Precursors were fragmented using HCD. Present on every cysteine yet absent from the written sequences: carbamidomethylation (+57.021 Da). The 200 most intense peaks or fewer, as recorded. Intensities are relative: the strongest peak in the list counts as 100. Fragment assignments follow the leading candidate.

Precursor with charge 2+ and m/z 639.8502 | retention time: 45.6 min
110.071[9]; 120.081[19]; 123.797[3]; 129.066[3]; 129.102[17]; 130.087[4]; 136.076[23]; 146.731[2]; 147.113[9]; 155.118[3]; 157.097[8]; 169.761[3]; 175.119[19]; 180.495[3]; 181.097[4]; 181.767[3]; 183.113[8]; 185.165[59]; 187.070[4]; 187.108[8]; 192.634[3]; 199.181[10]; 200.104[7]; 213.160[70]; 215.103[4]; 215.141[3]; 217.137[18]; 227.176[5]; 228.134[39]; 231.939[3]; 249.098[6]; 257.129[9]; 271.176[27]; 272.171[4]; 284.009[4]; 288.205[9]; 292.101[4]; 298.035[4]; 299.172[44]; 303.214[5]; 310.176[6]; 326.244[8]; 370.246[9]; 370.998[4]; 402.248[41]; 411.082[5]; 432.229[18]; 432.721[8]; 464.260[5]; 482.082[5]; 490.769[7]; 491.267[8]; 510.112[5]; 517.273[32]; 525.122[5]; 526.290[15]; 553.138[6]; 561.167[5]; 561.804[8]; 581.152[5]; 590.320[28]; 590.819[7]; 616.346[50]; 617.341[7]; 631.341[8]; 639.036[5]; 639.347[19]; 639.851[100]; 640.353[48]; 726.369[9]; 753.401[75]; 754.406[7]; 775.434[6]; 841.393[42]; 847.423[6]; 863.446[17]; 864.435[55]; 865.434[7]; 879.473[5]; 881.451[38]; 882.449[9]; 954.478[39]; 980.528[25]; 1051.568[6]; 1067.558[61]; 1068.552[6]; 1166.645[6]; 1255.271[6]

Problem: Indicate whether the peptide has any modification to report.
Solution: No modification to report.

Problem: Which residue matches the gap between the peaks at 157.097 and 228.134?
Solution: The two peaks differ by 71.037; this matches alanine (A), residue mass 71.037.

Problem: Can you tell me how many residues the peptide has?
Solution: It has 12 residues.

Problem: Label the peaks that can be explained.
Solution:
175.12,y1
288.21,y2
402.25,y3
517.27,y4
616.35,y5
753.40,y6
881.45,y7
980.53,y8
490.77,y8++
1051.57,y9
561.80,y10++
590.32,y11++
157.10,b2
228.13,b3
299.17,b4
271.18,y2-NH3
863.45,y7-H2O
864.44,y7-NH3
432.23,y7-H2O++
432.72,y7-NH3++
129.10,a2
631.34,parent-NH3++
639.85,parent++
129.07,internal GA
187.11,internal VD-CO
200.10,internal GAA
215.10,internal VD
464.26,internal VQHV
110.07,imm. H
491.27,y8++ iso1
590.82,y11++ iso1
640.35,parent++ iso1
754.41,y6 iso1
865.43,y7-NH3 iso1
882.45,y7 iso1

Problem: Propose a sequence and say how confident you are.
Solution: VGAAVQHVDNLR
Confidence: 99%
Next best: -

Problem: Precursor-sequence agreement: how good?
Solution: Against the calculated m/z of 639.8493, the error is +1.4 ppm.